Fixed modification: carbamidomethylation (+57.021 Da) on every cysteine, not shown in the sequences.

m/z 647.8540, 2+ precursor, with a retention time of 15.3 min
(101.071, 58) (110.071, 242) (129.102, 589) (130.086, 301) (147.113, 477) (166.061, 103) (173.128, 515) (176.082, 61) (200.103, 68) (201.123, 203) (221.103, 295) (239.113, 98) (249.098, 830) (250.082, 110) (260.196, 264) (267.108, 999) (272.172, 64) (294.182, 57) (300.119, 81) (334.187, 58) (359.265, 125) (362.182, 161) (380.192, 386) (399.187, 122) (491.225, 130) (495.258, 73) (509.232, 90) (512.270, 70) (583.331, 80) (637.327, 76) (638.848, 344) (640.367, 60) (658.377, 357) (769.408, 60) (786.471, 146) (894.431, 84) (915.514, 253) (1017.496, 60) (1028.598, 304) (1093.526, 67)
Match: EHIEKPSDVLK
P(correct): 0.99
Elemental formula: C57H95N15O19; Monoisotopic mass: 1293.6929 Da; Mass error: +0.4 ppm; Matched intensity: 78%; Bond coverage: 8 of 10; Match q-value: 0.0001; Organism: Roseburia intestinalis
Fragment annotation: b(2) = 267.108 | b(2)-H2O = 249.098 | y(1)-H2O = 129.102 | y(1) = 147.113 | b(3) = 380.192 | y(6) = 658.377 | parent-H2O²⁺ = 638.848 | y(9) = 1028.598 | y(1)-NH3 = 130.086 | y(2) = 260.196 | y(8) = 915.514 | imm H = 110.071 | b(3)-H2O = 362.182 | y(7) = 786.471 | b(4)-H2O = 491.225 | y(3) = 359.265 | internal PSDV = 399.187 | a(2) = 239.113 | b(4) = 509.232 | internal PSD = 300.119 | y(10)²⁺ = 583.331 | b(5) = 637.327 | internal PSDVL = 512.270 | y(6)-H2O = 640.367 | b(9)-H2O = 1017.496

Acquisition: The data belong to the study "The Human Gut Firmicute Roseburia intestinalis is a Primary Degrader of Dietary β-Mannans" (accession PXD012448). The sample is from Roseburia intestinalis L1-82. Sample details: strain: L1-82; genome: PRJNA30005; medium: YCFA with 0.5% glucose; time: mid-exponential phase. Enzymatic digestion was performed using trypsin. Acquisition details: instrument Q Exactive, fragmentation HCD.